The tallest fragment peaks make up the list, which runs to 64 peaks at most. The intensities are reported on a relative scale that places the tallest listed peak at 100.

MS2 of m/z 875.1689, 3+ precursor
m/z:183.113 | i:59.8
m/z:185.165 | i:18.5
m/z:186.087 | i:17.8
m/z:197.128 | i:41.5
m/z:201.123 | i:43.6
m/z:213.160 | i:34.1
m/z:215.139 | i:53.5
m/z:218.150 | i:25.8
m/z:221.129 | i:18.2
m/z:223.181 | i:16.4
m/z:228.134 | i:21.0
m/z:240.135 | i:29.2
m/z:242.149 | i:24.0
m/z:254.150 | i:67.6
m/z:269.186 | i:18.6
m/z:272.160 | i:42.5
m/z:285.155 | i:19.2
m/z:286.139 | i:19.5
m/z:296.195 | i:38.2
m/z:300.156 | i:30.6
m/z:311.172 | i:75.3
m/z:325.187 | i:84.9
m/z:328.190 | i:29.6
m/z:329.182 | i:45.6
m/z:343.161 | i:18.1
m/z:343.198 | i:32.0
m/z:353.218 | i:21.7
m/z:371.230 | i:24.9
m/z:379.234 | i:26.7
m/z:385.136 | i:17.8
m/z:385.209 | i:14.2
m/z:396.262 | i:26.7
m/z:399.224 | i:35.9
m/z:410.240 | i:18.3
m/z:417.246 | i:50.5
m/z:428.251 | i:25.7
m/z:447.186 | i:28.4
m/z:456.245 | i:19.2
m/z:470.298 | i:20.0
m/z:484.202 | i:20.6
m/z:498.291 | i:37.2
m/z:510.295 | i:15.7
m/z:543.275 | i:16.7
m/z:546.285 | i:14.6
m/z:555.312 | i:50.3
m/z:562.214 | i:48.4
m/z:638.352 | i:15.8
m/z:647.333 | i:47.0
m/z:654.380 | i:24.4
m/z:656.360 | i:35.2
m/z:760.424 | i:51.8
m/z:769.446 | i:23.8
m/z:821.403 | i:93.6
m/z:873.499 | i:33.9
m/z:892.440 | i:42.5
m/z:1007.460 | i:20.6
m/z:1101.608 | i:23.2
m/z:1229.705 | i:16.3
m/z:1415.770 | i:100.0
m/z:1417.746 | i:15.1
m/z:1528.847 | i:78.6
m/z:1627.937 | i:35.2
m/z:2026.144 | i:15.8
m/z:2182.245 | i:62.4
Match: AGITVGVADIVVLGEKEVILTEAQAK
Confidence: 0.99
Modifications: none
Chemical formula: C117H203N29O38
Error: +0.2 ppm
Share of listed intensity explained: 50%
Bond coverage: 15 of 25
Source protein: DNA-directed RNA polymerase subunit beta' (rpoC, A0A0B6AHY8)
Position in protein: 654-679
Order not fixed by the main ion series: A1-I3, G6-V7, A8-V11, G14-E15, E17-V18, A23-Q24, A25-K26
Identified fragments: 201.123: y2-NH3; 218.150: y2; 228.134: GVA internal; 242.149: b3; 254.150: GIT-H2O internal; 272.160: GIT internal; 286.139: VAD internal; 300.156: ADI internal; 325.187: b4-H2O; 329.182: y3-NH3; 343.161: GVAD internal; 343.198: b4; 371.230: GITV internal; 399.224: VADI internal; 417.246: y4; 428.251: y8-H2O 2+; 470.298: KEVI internal; 546.285: y5; 647.333: y6; 760.424: y7; 873.499: y8; 1101.608: y10; 1229.705: y11; 1415.770: y13; 1528.847: y14; 1627.937: y15; 2026.144: y19; 2182.245: y21

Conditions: The origin of the sample is Priestia megaterium NBRC 15308 = ATCC 14581. Experimental condition: strain: NBRC 15308 (ATCC 14581). The digesting enzyme was trypsin. Instrument: Q Exactive.